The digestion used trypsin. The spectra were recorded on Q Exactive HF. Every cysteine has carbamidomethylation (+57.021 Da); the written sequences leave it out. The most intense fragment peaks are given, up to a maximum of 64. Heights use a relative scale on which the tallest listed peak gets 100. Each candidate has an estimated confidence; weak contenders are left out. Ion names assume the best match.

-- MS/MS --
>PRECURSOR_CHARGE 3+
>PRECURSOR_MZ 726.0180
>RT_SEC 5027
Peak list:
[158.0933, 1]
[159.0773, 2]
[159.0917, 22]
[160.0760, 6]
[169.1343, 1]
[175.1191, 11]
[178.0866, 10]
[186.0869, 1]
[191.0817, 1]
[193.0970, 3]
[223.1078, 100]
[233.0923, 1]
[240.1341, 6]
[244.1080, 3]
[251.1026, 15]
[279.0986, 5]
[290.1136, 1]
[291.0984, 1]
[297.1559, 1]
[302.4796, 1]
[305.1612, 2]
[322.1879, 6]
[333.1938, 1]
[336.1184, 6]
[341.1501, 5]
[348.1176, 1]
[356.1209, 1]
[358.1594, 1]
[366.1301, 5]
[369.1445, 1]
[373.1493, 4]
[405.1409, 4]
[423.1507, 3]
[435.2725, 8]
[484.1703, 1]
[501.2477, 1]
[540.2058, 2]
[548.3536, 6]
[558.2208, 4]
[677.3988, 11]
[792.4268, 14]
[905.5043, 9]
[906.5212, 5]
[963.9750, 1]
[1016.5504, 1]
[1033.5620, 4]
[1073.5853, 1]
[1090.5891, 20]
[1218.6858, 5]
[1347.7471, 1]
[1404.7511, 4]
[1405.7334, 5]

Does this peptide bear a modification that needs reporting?
Negative.

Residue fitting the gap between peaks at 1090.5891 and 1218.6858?
The observed gap, 128.0967, agrees with the residue mass of lysine (K), 128.0950.

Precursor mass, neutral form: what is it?
It comes to 2175.032 Da, via (m/z − 1.00728) × 3.

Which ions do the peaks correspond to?
y1 +R = 175.1191; y2 +F = 322.1879; y3 +I = 435.2725; y4 +I = 548.3536; y5 +E = 677.3988; y6 +D = 792.4268; y7 +I = 905.5043; y8 +Q = 1033.5620; y9 +G = 1090.5891; y10 +K = 1218.6858; y12 +GE = 1404.7511; b2 +SY = 251.1026; b3 +D = 366.1301; b4 +G = 423.1507; y1-NH3 = 158.0933; y2-NH3 = 305.1612; y8-NH3 = 1016.5504; b2-H2O = 233.0923; b3-H2O = 348.1176; b4-H2O = 405.1409; a2 = 223.1078; int(GQ) = 186.0869; int(WG) = 244.1080; int(YD) = 279.0986; int(YDG) = 336.1184; int(IDE) = 358.1594; int(WGE) = 373.1493; int(WGEK) = 501.2477; Imm-W = 159.0917

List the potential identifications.
SYDGYWGEKGQIDEIIFR, probability 99%

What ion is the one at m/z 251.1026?
The ion at m/z 251.1026 is b2, corresponding to the first 2 residues (SY), charge 1+.

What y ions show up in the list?
y1, y2, y3, y4, y5, y6, y7, y8, y9, y10 and y12.

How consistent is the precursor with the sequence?
Theory gives m/z 726.0164; the error is then +2.2 ppm.

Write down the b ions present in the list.
b2, b3 and b4.